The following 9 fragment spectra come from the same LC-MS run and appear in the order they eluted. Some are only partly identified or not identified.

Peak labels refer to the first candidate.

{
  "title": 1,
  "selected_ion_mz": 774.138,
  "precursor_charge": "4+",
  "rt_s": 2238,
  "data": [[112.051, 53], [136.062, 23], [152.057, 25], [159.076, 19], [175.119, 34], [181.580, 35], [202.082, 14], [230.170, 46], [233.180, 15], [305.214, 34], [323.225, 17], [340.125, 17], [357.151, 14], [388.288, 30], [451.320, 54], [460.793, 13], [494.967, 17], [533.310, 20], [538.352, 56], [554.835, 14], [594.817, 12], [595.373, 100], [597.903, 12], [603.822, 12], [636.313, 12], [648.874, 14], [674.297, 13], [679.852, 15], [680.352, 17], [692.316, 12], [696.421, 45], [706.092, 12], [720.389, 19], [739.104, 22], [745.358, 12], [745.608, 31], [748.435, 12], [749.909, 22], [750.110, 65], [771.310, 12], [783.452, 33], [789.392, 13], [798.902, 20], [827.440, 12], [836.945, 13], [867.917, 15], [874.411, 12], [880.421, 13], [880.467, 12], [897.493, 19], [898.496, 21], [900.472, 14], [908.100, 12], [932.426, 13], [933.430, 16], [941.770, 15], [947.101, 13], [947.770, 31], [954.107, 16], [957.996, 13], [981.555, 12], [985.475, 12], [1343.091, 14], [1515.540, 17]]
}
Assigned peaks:
ion	m/z
y1 +K[TMTpro]	451.320
y2 +S	538.352
y3 +G	595.373
y4 +T	696.421
y5 +S	783.452
y6 +N	897.493
b5^2	603.822
y6-17	880.467
b3-98^2	460.793
b5-98^2	554.835
b5-18^2	594.817
b7-98^2	648.874
b9-18^2	789.392
b13-98^2	900.472
internal-AGNN	357.151
tag ion	305.214
y6+i	898.496
Peptide matches:
1. [TMTpro]-K[TMTpro]NS[Phospho]TSSTSNSSAGNNANSTGSK[TMTpro] 75%
2. [TMTpro]-K[TMTpro]NSTS[Phospho]STSNSSAGNNANSTGSK[TMTpro] 5%
3. [TMTpro]-K[TMTpro]NST[Phospho]SSTSNSSAGNNANSTGSK[TMTpro] 5%
Organism: Homo sapiens

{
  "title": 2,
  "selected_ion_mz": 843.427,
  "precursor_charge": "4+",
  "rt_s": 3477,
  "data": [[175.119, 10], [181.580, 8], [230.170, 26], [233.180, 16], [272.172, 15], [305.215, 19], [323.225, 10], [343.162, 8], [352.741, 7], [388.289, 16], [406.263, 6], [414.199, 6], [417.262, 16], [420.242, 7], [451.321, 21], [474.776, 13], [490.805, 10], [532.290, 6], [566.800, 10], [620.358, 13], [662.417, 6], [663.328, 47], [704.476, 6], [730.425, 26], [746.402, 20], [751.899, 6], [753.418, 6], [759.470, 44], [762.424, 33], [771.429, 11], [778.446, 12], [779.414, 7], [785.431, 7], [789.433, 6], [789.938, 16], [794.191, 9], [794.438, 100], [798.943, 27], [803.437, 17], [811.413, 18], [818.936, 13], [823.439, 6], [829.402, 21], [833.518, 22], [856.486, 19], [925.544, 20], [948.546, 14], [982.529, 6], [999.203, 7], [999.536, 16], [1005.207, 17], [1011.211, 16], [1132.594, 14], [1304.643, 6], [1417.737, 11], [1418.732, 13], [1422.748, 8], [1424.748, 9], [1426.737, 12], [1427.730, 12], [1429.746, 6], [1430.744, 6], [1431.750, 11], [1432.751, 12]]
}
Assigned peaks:
ion	m/z
y1 +R	175.119
y2 +P	272.172
y3 +K[TMTpro]	704.476
y3^2	352.741
y4 +E	833.518
y4^2	417.262
y5 +D	948.546
y5^2	474.776
y6^2 +D	532.290
y7-98	1132.594
y7-98^2	566.800
y9-98	1304.643
b4-98^2	490.805
p-98^4	818.936
tag ion	305.215
Peptide matches:
1. [TMTpro]-K[TMTpro]SSS[Phospho]ISEEK[TMTpro]GDS[Phospho]DDEK[TMTpro]PR 35%
2. [TMTpro]-K[TMTpro]S[Phospho]SSISEEK[TMTpro]GDS[Phospho]DDEK[TMTpro]PR 35%
3. [TMTpro]-K[TMTpro]SS[Phospho]SISEEK[TMTpro]GDS[Phospho]DDEK[TMTpro]PR 25%
Organism: Homo sapiens

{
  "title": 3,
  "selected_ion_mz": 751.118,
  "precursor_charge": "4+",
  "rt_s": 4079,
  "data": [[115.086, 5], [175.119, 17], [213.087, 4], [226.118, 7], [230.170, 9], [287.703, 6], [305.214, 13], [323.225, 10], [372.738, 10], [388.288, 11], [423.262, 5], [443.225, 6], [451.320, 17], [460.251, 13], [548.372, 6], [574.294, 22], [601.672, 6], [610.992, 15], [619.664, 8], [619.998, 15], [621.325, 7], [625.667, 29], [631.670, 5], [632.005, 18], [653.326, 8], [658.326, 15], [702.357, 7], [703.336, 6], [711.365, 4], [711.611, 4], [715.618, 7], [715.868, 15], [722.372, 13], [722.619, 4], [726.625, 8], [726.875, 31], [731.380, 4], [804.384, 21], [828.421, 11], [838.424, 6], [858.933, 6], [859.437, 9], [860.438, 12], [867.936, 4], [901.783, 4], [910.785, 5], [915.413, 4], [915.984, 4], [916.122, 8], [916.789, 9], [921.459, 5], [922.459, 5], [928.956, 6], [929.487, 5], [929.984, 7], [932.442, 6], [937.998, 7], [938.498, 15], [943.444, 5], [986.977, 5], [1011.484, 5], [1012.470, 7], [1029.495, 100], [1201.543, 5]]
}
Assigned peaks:
ion	m/z
y1 +R	175.119
y4 +PST	460.251
y5 +N	574.294
y6 +E	703.336
y7 +T	804.384
y8 +Q	932.442
y9 +P	1029.495
y11 +GD	1201.543
y17^2	928.956
b2^2 +[TMTpro]-LR	287.703
b15^2	986.977
b15^3	658.326
y4-17	443.225
y8-17	915.413
y9-18	1011.484
y9-17	1012.470
b4-98^2	372.738
b5-98^2	423.262
b15-98^2	937.998
p-98^4	726.625
internal-DP	213.087
internal-PQ	226.118
tag ion	305.214
b15-98^2+i	938.498
Peptide matches:
1. [TMTpro]-LRTS[Phospho]TSDLSRGEIGDPQTENPSTR 55%
2. [TMTpro]-LRT[Phospho]STSDLSRGEIGDPQTENPSTR 35%
3. [TMTpro]-LRTST[Phospho]SDLSRGEIGDPQTENPSTR 5%
Organism: Homo sapiens

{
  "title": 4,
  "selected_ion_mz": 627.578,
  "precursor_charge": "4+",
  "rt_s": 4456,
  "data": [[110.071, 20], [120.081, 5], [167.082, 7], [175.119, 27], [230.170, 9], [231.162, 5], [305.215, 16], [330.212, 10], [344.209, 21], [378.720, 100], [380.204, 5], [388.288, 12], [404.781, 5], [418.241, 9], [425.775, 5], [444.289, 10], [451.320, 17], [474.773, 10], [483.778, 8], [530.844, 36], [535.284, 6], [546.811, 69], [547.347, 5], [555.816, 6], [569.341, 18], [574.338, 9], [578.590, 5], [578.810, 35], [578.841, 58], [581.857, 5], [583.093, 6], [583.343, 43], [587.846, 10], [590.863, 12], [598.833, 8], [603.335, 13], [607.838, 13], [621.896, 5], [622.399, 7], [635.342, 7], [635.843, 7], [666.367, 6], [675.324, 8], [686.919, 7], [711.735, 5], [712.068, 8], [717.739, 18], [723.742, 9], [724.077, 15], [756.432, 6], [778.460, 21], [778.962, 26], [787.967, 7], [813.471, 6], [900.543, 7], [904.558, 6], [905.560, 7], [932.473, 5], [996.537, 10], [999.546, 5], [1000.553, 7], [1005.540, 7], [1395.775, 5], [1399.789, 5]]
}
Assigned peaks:
ion	m/z
y1 +R	175.119
y4 +GSV	418.241
y5^2 +K[TMTpro]	425.775
y7^2 +PI	530.844
b1^2 +[TMTpro]-R	231.162
b3^2 +PE	344.209
y9-98^2	621.896
y12-98^2	778.460
b4-98	756.432
b4-98^2	378.720
b7-98^2	535.284
b9-98^2	675.324
b12-98^2	996.537
tag ion	305.215
y9-98^2+i	622.399
y12-98^2+i	778.962
Peptide matches:
1. [TMTpro]-RPES[Phospho]PSEIS[Phospho]PIK[TMTpro]GSVR 99%
Modified residues: a TMTpro tag on the N-terminus, phosphorylation on S4, phosphorylation on S9 and a TMTpro tag on K12
Monoisotopic mass: 2506.2843 Da
Organism: Homo sapiens
Order not fixed by the main ion series: P2-E3, S4-S9, P10-I11, G13-V15

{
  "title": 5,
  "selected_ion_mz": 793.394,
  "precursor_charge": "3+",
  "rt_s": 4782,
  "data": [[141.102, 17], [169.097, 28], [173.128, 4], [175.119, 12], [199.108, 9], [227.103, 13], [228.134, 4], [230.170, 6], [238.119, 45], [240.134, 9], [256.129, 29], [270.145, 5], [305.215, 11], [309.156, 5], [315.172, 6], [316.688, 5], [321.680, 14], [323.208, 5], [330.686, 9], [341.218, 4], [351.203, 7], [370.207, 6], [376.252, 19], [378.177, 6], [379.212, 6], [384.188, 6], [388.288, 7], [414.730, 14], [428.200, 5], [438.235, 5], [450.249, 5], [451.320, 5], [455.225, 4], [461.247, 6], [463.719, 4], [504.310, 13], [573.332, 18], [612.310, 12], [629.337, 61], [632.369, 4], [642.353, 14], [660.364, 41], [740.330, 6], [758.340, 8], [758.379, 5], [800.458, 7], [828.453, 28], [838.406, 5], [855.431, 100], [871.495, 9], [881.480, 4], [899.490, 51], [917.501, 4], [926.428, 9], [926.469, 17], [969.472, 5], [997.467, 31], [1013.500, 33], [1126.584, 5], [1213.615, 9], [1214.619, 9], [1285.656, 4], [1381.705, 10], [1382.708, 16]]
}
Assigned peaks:
ion	m/z
y1 +R	175.119
y4 +SQA	461.247
y6 +PA	629.337
y6^2	315.172
y7 +E	758.379
y8 +P	855.431
y9 +A	926.469
y10 +S	1013.500
y11 +L	1126.584
y12 +S	1213.615
y14 +PA	1381.705
b1 +[TMTpro]-A	376.252
b2 +Q	504.310
b4 +S[Phospho]S	758.340
b6 +PA	926.428
b7 +A	997.467
y6-17	612.310
y8-17	838.406
y9-17^2	455.225
b3-98	573.332
b4-98	660.364
b4-18	740.330
b6-98	828.453
b7-98	899.490
a7	969.472
internal-PA-28	141.102
internal-PA	169.097
internal-PE-28	199.108
internal-PE	227.103
internal-SPA-18	238.119
internal-PAA	240.134
internal-SPA	256.129
internal-PASQ	384.188
tag ion	305.215
y12+i	1214.619
y14+i	1382.708
Peptide matches:
1. [TMTpro]-AQS[Phospho]SPAAPASLSAPEPASQAR 70%
2. [TMTpro]-AQSS[Phospho]PAAPASLSAPEPASQAR 25%
Organism: Homo sapiens

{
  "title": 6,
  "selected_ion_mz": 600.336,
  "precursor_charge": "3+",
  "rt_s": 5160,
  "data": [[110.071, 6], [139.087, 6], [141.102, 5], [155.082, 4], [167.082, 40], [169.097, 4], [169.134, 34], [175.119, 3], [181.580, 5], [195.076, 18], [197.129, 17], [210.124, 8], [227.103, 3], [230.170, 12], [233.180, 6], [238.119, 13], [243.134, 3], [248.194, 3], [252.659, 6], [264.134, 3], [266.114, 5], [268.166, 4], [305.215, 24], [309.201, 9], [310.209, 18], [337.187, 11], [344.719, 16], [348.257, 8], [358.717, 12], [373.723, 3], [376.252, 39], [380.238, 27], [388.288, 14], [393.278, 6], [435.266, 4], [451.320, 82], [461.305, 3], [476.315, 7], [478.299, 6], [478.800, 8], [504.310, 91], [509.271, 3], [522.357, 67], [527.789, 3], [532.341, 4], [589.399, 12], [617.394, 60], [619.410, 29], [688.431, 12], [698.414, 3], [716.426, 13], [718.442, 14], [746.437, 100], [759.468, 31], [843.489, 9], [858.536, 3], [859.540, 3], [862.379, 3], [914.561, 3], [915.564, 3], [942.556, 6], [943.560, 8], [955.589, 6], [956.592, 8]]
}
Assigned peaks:
ion	m/z
y1 +K[TMTpro]	451.320
y2 +A	522.357
y3 +P	619.410
y3^2	310.209
b1 +[TMTpro]-A	376.252
b2 +Q	504.310
b3 +L	617.394
b4 +E	746.437
b5 +P	843.489
b6 +V	942.556
y4-98	688.431
y4-98^2	344.719
y5-98	759.468
y5-98^2	380.238
y6-98	858.536
y7-98	955.589
y7-98^2	478.299
a1	348.257
a2	476.315
a3	589.399
a4	718.442
a6	914.561
internal-PA-28	141.102
internal-PA	169.097
internal-PV-28	169.134
internal-PV	197.129
internal-EP	227.103
internal-LE	243.134
internal-PVA	268.166
tag ion	305.215
y6-98+i	859.540
Peptide matches:
1. [TMTpro]-AQLEPVAS[Phospho]PAK[TMTpro] 99%
Modified residues: a TMTpro tag on the N-terminus, phosphorylation on S8 and a TMTpro tag on K11
Monoisotopic mass: 1797.9887 Da
Organism: Homo sapiens
Order not fixed by the main ion series: A7-S8

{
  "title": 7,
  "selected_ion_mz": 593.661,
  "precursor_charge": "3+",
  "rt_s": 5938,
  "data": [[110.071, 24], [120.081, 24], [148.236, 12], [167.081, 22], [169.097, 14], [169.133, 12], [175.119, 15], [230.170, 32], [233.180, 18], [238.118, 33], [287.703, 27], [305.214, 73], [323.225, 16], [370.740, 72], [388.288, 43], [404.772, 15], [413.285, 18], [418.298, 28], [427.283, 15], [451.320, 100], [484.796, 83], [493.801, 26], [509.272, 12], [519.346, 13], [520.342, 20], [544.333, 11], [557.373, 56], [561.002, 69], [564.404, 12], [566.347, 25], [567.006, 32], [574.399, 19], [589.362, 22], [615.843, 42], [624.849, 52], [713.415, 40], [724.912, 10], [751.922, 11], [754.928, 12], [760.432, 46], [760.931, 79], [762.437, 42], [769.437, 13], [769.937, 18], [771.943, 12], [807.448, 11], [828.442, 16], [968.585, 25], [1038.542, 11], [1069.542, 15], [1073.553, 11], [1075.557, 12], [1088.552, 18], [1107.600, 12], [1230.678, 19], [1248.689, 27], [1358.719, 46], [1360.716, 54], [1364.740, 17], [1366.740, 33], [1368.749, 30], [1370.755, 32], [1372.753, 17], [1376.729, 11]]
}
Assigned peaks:
ion	m/z
y1 +K[TMTpro]	451.320
y2 +D	566.347
y3 +F	713.415
y4 +D	828.442
b1 +[TMTpro]-L	418.298
b2 +R	574.399
b2^2	287.703
y7-98	1107.600
b2-17	557.373
b4-98^2	370.740
b5-98^2	427.283
b6-98	968.585
b6-98^2	484.796
b8-98	1230.678
b8-98^2	615.843
p-98^3	561.002
immonium F	120.081
tag ion	305.214
Peptide matches:
1. [TMTpro]-LRPS[Phospho]LDFDK[TMTpro] 99%
Modified residues: a TMTpro tag on the N-terminus, phosphorylation on S4 and a TMTpro tag on K9
Monoisotopic mass: 1777.9625 Da
Organism: Homo sapiens
Order not fixed by the main ion series: P3-L5

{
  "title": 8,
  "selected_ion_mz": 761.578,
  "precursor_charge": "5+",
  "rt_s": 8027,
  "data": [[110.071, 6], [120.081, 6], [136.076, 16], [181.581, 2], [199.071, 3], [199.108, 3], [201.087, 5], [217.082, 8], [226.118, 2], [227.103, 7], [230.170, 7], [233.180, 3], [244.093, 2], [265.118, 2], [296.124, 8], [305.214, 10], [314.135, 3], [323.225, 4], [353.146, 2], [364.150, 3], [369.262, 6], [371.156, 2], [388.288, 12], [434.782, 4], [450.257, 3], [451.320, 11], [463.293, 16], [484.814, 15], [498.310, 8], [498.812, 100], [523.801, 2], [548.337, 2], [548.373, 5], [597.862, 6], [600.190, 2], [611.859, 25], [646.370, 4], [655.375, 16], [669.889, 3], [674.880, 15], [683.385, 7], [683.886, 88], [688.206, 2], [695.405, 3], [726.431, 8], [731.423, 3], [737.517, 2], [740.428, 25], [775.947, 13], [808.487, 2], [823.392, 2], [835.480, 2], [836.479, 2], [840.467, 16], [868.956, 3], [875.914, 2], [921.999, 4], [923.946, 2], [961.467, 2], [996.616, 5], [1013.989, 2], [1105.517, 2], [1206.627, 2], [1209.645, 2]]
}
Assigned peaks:
ion	m/z
b1 +[TMTpro]-K[TMTpro]	737.517
b1^2	369.262
b2^2 +M	434.782
b3^2 +G	463.293
b4 +A	996.616
b4^2	498.812
b6^2 +PE	611.859
b7^2 +S	655.375
b8^2 +G	683.886
b9^2 +L	740.428
b10^2 +A	775.947
b11^2 +E	840.467
b12^2 +Y	921.999
y2-18	217.082
y13-98^2	875.914
y15-98^2	1013.989
b7-18^2	646.370
b8-18^2	674.880
b9-18^2	731.423
internal-PE-28	199.108
internal-AE	201.087
internal-GAP	226.118
internal-PE	227.103
internal-NE	244.093
internal-PES-18	296.124
internal-PES	314.135
internal-AEY	364.150
internal-PESG	371.156
internal-DK[TMTpro]	548.337
internal-FDK[TMTpro]	695.405
internal-LFDK[TMTpro]	808.487
immonium H	110.071
immonium F	120.081
immonium Y	136.076
tag ion	305.214
Peptide matches:
1. [TMTpro]-K[TMTpro]MGAPESGLAEYLFDK[TMTpro]HTLGDS[Phospho]DNES 40%
2. [TMTpro]-K[TMTpro]MGAPESGLAEYLFDK[TMTpro]HTLGDSDNES[Phospho] 30%
3. [TMTpro]-K[TMTpro]MGAPESGLAEYLFDK[TMTpro]HT[Phospho]LGDSDNES 15%
Organism: Homo sapiens

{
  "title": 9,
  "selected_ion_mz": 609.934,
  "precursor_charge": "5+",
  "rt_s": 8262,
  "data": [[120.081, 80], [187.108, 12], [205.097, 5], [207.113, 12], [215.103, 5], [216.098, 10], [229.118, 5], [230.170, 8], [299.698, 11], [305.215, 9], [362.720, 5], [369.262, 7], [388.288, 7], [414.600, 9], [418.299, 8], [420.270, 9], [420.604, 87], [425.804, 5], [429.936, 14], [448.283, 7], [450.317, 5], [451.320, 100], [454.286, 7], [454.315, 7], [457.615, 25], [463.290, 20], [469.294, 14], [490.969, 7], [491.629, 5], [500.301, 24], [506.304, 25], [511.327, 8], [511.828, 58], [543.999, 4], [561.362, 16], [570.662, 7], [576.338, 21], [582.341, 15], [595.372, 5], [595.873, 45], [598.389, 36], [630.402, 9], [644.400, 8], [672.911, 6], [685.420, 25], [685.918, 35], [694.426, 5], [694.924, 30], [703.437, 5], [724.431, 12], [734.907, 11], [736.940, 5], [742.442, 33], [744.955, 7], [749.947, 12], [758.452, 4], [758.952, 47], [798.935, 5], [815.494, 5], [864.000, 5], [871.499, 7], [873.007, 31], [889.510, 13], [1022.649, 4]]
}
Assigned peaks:
ion	m/z
y1 +K[TMTpro]	451.320
y2 +F	598.389
y2^2	299.698
y3 +S	685.420
y4 +G	742.442
y5 +F	889.510
b1^2 +[TMTpro]-K[TMTpro]	369.262
b2^2 +L	425.804
b3^2 +G	454.315
b4 +D	1022.649
b4^2	511.828
b5^2 +V	561.362
y4-18	724.431
y4-18^2	362.720
y5-18	871.499
b6-98^2	595.873
b7-98^2	644.400
b8-98^2	694.924
b8-18^2	734.907
b9-98^2	758.952
b9-18^2	798.935
b10-98^2	815.494
b11-98^2	873.007
internal-VS	187.108
internal-FG	205.097
internal-DV	215.103
internal-SQ	216.098
internal-ID	229.118
immonium F	120.081
tag ion	305.215
Peptide matches:
1. [TMTpro]-K[TMTpro]LGDVS[Phospho]PTQIDVSQFGSFK[TMTpro] 99%
Modified residues: a TMTpro tag on the N-terminus, a TMTpro tag on K1, phosphorylation on S6 and a TMTpro tag on K19
Monoisotopic mass: 3044.6405 Da
Organism: Homo sapiens
Order not fixed by the main ion series: S6-Q14

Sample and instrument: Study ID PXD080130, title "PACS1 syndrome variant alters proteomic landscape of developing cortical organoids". Taxon: Homo sapiens. The peptides result from digestion with trypsin. Acquired on Orbitrap Fusion Lumos with HCD.